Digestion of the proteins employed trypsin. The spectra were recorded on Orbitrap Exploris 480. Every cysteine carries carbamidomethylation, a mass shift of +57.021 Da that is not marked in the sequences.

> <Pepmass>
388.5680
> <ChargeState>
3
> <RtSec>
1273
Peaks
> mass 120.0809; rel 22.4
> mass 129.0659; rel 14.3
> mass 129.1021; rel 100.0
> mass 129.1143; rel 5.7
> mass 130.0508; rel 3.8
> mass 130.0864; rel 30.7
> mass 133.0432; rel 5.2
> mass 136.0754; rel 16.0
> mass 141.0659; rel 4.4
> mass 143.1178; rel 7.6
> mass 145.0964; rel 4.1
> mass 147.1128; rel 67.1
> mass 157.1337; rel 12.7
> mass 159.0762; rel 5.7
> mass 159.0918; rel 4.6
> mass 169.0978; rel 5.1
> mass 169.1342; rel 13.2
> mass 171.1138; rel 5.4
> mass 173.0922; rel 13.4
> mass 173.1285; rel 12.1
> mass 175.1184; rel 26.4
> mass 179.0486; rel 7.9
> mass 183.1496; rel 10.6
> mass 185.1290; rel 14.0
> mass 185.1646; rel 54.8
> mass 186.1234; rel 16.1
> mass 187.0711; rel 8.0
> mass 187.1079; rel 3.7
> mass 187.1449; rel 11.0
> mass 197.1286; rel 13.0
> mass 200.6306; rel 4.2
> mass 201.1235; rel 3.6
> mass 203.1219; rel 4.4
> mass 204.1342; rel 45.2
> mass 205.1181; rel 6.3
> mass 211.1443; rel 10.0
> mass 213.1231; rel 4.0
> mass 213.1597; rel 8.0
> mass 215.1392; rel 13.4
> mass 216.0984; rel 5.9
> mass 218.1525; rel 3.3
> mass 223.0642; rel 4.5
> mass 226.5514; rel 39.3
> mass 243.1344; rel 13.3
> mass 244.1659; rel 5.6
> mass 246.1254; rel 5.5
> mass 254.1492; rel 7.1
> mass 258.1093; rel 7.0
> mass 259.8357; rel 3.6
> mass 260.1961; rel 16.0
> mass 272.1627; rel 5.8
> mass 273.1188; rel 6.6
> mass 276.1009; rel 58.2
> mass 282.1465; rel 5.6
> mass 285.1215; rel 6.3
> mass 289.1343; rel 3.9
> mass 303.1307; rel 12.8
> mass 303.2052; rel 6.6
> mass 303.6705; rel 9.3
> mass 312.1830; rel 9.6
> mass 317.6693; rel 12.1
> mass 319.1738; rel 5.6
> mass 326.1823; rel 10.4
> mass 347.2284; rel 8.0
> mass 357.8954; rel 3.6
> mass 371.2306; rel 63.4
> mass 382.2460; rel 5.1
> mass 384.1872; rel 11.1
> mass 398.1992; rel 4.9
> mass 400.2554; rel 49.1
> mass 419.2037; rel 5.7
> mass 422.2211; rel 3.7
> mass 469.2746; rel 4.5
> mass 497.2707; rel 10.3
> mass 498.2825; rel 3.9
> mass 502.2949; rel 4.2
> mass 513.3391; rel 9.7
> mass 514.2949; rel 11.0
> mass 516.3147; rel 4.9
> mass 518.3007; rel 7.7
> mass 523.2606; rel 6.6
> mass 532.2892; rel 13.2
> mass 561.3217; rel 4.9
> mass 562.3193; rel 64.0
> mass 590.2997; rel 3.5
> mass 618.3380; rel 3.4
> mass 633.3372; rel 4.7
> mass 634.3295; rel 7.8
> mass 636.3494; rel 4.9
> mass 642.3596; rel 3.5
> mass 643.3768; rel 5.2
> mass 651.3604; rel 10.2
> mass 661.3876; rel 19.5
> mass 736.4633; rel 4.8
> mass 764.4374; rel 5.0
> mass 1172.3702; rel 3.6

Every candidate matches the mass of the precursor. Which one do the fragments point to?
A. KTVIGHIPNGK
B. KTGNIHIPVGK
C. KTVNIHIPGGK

The answer is B.

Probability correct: 0.99
Peak annotations:
y1: 147.1128
y2: 204.1342
y3: 303.2052
y4: 400.2554
y4++: 200.6306
y5: 513.3391
y7++: 382.2460
y10++: 518.3007
b5: 514.2949
b6: 651.3604
b6++: 326.1823
b7: 764.4374
y1-H2O: 129.1021
y1-NH3: 130.0864
y2-H2O: 186.1234
y2-NH3: 187.1079
b2-NH3: 213.1231
b4-NH3: 384.1872
b5-NH3: 497.2707
b6-NH3: 634.3295
b6-NH3++: 317.6693
PVG internal: 254.1492
TGN internal: 273.1188